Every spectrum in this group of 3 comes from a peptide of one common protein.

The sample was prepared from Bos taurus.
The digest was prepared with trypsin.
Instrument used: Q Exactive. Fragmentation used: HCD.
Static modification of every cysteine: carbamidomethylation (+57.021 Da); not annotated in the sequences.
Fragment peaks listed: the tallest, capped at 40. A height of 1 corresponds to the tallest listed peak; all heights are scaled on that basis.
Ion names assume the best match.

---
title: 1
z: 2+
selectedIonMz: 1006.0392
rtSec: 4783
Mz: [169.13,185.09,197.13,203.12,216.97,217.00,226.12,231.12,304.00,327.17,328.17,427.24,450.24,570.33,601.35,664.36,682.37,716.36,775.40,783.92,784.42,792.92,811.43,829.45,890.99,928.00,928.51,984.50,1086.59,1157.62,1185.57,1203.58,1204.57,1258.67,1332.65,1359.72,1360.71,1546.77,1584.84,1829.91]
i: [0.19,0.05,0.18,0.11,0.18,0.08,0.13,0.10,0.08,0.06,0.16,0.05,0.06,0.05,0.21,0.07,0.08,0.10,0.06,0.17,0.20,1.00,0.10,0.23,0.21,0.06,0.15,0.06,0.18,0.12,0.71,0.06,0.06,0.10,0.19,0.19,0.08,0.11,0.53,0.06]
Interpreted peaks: y_6 (601.35) | y_7 (716.36) | y_8 (829.45) | y_9 (928.51) | y_11 (1086.59) | y_12 (1157.62) | y_13 (1258.67) | y_14 (1359.72) | y_16 (1584.84) | y_16++ (792.92) | y_18++ (890.99) | b_2 (231.12) | b_3 (328.17) | b_4 (427.24) | y_8-H2O (811.43) | y_16-H2O++ (783.92) | y_16-NH3++ (784.42) | a_2 (203.12) | int VP-CO (169.13) | int VP (197.13) | int PQ (226.12) | int PQT (327.17)
Proposed peptides:
1. MVPVPQTTAGTVLDGVNVGR, probability 0.99

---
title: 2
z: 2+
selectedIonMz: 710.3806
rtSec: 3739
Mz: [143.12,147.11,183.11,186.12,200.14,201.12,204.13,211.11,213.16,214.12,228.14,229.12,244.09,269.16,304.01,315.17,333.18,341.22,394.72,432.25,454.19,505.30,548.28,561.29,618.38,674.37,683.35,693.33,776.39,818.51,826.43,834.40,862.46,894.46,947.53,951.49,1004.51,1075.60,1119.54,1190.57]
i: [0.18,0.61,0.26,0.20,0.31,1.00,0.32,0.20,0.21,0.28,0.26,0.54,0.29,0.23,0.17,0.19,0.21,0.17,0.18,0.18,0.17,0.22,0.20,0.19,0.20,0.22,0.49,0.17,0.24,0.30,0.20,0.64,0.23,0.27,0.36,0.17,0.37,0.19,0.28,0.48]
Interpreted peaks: y_1 (147.11) | y_2 (204.13) | y_5 (505.30) | y_6 (618.38) | y_8 (818.51) | y_9 (947.53) | y_10 (1075.60) | b_3 (214.12) | a_3 (186.12)
Proposed peptides:
1. VGGMQETVLTVTGK, probability 0.99
Likely also present: EVADGLCLEVEGK (2+), giving b_2 (229.12) | y_3 (333.18) | y_4 (432.25) | y_6 (674.37) | y_7 (834.40) | y_9 (1004.51) | y_10 (1119.54) | y_11 (1190.57)

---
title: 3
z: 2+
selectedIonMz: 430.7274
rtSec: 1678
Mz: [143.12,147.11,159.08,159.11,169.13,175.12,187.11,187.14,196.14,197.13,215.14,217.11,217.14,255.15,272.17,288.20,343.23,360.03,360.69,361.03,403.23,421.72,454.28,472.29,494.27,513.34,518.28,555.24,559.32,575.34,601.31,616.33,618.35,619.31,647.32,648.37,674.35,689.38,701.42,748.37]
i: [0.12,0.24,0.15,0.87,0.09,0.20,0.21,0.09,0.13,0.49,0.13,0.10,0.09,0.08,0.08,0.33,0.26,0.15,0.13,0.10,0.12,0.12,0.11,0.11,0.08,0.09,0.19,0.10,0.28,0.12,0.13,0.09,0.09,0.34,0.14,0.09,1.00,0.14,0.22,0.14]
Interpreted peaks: y_1 (175.12) | y_2 (272.17) | y_4 (472.29) | y_5 (559.32) | y_6 (674.35) | b_2 (187.11) | y_2-NH3 (255.15) | y_4-H2O (454.28) | a_2 (159.11) | precursor-H2O++ (421.72)
Proposed peptides:
1. SVDSSLPR, probability 0.99

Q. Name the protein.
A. Supervillin (SVIL, O46385).